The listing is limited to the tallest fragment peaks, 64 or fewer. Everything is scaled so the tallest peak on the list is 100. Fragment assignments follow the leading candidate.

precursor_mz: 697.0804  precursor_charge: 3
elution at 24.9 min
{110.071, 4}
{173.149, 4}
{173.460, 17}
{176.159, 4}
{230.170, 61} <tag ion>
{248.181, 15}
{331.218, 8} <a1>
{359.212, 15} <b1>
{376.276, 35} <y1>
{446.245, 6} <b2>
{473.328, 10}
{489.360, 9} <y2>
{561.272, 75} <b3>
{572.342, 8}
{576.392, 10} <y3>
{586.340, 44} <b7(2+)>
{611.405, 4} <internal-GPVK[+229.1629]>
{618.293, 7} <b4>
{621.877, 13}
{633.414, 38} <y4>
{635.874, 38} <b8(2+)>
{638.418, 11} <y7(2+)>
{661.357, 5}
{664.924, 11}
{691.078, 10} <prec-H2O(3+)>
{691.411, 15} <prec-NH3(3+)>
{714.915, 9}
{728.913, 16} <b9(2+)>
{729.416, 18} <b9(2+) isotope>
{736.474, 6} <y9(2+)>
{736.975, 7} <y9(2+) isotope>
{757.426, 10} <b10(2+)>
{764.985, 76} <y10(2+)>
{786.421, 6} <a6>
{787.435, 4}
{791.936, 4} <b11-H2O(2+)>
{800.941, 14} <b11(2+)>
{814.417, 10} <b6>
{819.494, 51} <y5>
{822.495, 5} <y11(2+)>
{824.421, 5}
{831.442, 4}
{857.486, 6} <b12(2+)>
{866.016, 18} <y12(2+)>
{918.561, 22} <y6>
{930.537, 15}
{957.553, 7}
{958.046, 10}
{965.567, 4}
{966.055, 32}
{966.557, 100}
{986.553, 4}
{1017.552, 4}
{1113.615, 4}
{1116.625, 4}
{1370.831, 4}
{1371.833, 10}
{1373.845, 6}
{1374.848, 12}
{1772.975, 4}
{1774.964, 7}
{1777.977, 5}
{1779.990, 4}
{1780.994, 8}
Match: [+229.1629]-ESN[+0.9840]GPVK[+229.1629]VWGSIK[+229.1629]
Confidence in the match: 0.99
Runners-up: -
Theoretical neutral mass: 2088.2188 Da | Error: +0.3 ppm | Explained intensity: 65% | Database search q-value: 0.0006 | Protein's organism: Homo sapiens

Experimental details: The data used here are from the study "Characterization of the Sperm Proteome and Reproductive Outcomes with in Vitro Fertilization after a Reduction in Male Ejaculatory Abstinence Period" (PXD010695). The origin of the sample is Homo sapiens. The sample: material: sperm from semen; clinical group: normal. The peptides come from proteins digested with trypsin. Which instrument and fragmentation? Orbitrap Fusion and HCD.